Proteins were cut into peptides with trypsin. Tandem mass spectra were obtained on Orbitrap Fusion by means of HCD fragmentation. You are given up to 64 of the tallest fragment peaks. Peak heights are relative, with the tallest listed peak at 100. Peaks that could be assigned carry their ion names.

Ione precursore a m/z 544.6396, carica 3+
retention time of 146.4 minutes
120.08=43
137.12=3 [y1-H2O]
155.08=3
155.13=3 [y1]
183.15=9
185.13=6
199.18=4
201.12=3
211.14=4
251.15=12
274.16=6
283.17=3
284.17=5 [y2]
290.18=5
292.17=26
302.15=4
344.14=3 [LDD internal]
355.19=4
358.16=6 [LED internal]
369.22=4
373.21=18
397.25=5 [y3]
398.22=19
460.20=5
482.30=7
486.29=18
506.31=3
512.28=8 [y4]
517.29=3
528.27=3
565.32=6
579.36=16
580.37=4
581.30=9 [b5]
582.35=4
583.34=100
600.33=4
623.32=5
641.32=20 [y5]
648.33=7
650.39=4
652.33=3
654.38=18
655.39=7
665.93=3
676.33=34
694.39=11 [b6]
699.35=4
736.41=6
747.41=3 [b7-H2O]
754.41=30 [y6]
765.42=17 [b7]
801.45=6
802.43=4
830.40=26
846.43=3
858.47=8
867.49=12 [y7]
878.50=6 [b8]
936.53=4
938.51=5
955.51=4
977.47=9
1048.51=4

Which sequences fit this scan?
1. TK[Label:13C(6)15N(2)]LDDLALLEDLEK[Label:13C(6)15N(2)] - very strong, 99%

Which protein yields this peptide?
Serine/threonine-protein kinase PRP4 homolog (PRP4K, Q13523), residues 98 to 111.

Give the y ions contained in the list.
y1, y2, y3, y4, y5, y6 and y7.

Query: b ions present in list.
b5, b6, b7 and b8.

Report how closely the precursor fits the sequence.
The m/z should be 544.6406 in theory, so the error is -1.9 ppm.